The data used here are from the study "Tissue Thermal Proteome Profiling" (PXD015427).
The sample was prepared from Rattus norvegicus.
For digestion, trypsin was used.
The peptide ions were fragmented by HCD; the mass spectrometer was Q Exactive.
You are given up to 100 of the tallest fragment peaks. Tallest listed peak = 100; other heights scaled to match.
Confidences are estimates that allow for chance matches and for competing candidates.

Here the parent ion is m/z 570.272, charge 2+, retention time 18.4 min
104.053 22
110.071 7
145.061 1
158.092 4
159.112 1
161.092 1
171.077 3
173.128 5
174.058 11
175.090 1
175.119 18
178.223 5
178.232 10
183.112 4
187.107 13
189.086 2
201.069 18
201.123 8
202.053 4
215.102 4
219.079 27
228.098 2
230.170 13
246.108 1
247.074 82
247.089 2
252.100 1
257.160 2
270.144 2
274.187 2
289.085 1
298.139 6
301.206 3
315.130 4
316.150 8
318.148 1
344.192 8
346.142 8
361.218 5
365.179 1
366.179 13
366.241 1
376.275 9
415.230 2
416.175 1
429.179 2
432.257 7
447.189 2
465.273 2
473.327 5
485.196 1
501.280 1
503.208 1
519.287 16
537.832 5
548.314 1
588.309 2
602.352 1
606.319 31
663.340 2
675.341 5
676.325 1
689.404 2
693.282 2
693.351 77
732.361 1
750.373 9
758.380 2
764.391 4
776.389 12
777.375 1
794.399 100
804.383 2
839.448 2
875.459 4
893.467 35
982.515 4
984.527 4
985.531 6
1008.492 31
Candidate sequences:
1. MDVTSSSASVR (0.99)
Chemical formula: C44H78N14O19S
Calculated monoisotopic mass: 1138.5288 Da
Matched intensity: 77%
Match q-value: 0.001
Source protein: Aldo-keto reductase family 7 member A3 (Akr7a3, P38918)
Protein's organism: Rattus norvegicus
Precursor neutral mass: 1138.529 Da
Matched peaks:
y1	175.119
y2	274.187
y3	361.218
y4	432.257
y5	519.287
y6	606.319
y7	693.351
y8	794.399
y9	893.467
y10	1008.492
b2	247.074
b3	346.142
b4	447.189
y1-NH3	158.092
y2-NH3	257.160
y3-NH3	344.192
y4-NH3	415.230
y5-H2O	501.280
y6-H2O	588.309
y7-H2O	675.341
y7-NH3	676.325
y8-H2O	776.389
y8-NH3	777.375
y9-H2O	875.459
b4-H2O	429.179
a2	219.079
a3	318.148
int SV-CO	159.112
int TS-CO	161.092
int TS-H2O	171.077
int VT-CO	173.128
int VT-H2O	183.112
int SV	187.107
int TS	189.086
int VT	201.123
int DV	215.102
int SSA-H2O	228.098
int SSA	246.108
int DVT-H2O	298.139
int DVT	316.150
imm M	104.053